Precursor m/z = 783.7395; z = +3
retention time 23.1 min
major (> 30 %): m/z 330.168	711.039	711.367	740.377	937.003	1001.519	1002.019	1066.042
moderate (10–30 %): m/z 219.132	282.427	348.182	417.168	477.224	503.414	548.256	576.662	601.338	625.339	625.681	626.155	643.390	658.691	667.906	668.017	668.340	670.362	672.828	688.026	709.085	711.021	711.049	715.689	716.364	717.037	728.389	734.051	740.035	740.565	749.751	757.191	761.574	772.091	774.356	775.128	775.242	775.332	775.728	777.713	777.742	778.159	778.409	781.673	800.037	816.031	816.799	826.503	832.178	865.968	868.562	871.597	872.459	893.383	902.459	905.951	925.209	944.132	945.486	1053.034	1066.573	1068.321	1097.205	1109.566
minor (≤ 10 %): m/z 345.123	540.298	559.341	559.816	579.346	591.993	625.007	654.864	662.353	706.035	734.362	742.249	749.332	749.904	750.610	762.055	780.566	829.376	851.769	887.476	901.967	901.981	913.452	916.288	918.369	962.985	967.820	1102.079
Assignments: 219.13 = y2, 348.18 = y3, 477.22 = y4, 548.26 = y5, 579.35 = b11^2+, 643.39 = b12^2+, 865.97 = b17^2+, 937.00 = b19^2+, 1001.52 = b20^2+, 1066.04 = b21^2+, 1109.57 = b22^2+, 330.17 = y3-H2O, 672.83 = y14-H2O^2+, 777.74 = precursor-H2O^3+, 1002.02 = b20^2+ isotope
Rank 1: LGQKGRLSFGIKGGSDEAAEESL
Est. probability: 90%
PTMs: none; Elemental formula: C100H165N29O36; Calculated mass: 2348.1972 Da; Precursor mass error: -0.2 ppm; Matched intensity: 28%; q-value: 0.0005; Taxon: Mus musculus; Neutral mass: 2348.197 Da; Order taken from the database: L1-I11, G13-E17

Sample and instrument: Sample origin: Mus musculus. The sample: material: muscle; extract: endogenous peptide extract. Proteolytic digestion was not part of the sample preparation. The measurements were made on timsTOF HT.